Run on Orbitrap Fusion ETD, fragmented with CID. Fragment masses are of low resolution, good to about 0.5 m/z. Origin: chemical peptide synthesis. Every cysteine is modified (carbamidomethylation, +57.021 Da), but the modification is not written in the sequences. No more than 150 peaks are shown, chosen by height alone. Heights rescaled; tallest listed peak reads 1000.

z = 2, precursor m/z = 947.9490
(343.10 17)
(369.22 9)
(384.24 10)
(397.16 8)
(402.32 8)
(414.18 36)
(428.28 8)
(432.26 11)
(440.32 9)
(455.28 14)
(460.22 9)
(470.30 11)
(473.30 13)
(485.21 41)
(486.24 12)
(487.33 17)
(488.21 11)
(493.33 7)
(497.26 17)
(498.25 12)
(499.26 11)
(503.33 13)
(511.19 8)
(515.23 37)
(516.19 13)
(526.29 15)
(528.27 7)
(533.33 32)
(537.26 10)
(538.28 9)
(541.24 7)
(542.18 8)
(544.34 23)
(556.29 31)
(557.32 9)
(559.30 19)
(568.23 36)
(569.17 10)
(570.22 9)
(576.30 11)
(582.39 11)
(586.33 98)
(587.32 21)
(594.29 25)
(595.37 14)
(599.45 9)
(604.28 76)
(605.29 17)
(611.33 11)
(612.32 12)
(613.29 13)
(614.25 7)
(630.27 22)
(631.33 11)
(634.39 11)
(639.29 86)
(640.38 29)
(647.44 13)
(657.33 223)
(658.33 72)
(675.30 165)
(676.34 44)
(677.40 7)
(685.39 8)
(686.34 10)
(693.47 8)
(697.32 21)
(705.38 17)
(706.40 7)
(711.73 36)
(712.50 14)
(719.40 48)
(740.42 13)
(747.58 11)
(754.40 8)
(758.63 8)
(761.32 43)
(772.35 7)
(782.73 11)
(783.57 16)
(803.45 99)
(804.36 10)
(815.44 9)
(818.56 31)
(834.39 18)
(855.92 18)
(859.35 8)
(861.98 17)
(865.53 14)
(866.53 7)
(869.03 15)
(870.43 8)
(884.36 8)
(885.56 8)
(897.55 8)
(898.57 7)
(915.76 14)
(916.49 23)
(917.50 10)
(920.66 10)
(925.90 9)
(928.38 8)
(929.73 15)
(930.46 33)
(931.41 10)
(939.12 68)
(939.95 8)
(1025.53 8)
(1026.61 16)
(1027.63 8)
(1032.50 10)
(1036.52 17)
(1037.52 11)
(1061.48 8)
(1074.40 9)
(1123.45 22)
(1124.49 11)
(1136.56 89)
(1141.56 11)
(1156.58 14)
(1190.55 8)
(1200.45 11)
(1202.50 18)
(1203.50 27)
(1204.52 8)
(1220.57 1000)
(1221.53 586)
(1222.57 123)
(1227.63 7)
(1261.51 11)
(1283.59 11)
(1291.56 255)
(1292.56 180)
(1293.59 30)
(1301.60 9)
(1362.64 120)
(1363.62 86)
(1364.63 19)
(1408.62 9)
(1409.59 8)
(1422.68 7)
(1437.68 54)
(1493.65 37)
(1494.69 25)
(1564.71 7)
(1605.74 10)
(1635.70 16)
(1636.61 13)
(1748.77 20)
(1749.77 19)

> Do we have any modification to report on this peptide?
Yes, it has oxidation on M15.

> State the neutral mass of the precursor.
Using (m/z − 1.00728) × 2, the mass is 1893.883 Da.

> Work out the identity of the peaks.
y11 1220.57; y11 isotope 1221.53; y12 1291.56; b8-H2O 657.33; y12 isotope 1292.56; b8 675.30; y13 1362.64; b7-H2O 586.33; y13 isotope 1363.62; b7 604.28; b8-H2O isotope 658.33; p-H2O++ 939.12; b8 isotope 676.34; b6-H2O 515.23; y14 1493.65; b6 533.33; y16++ 818.56; y11-NH3 1203.50; y10 1123.45; b7-H2O isotope 587.32; b7 isotope 605.29; b6-H2O isotope 516.19; y10 isotope 1124.49; y11-NH3 isotope 1204.52

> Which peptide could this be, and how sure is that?
ATSAAMAAPSSDEAM[Oxidation]NLIK
Confidence: 0.99

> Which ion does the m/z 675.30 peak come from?
m/z 675.30 is labelled b8, which refers to the first 8 residues (ATSAAMAA), charge 1+.

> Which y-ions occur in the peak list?
y10, y11, y12, y13, y14 and y16.

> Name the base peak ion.
The peak at m/z 1220.57 belongs to y11, i.e. the last 11 residues (PSSDEAMNLIK), charge 1+.

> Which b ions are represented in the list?
b6, b7 and b8.